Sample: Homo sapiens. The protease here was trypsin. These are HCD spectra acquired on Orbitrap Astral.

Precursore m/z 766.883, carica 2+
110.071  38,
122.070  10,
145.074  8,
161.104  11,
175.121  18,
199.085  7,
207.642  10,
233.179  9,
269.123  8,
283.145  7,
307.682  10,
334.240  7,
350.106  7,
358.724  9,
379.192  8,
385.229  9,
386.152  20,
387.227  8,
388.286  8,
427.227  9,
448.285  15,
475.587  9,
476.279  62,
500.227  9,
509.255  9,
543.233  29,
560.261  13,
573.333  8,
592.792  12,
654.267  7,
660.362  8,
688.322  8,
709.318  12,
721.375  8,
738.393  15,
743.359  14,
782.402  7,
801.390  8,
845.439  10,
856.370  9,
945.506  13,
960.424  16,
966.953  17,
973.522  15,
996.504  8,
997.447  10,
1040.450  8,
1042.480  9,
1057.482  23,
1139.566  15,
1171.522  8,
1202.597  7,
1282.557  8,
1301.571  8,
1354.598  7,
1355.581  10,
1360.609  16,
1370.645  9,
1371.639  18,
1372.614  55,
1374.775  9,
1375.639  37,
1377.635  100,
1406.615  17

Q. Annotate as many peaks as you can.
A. y1 +R = 175.12 | y4 +PC[Carbamidomethyl]Q = 560.26 | y5 +Q = 688.32 | y8 +SQG = 960.42 | y9 +P = 1057.48 | y10 +N = 1171.52 | b2 +[TMTpro]-GN = 476.28 | b3 +P = 573.33 | b4 +S = 660.36 | b6 +QG = 845.44 | y4-NH3 = 543.23 | y7-NH3 = 856.37 | y9-NH3 = 1040.45 | a1 = 334.24 | a2 = 448.29

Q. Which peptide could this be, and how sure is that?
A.
* [TMTpro]-GNPSQGQPC[Carbamidomethyl]QR (0.99)

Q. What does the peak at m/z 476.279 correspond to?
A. m/z 476.279 represents b2, namely the first 2 residues (GN), charge 1+.

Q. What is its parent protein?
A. Basement membrane-specific heparan sulfate proteoglycan core protein (HSPG2, P98160), residues 1255 to 1265.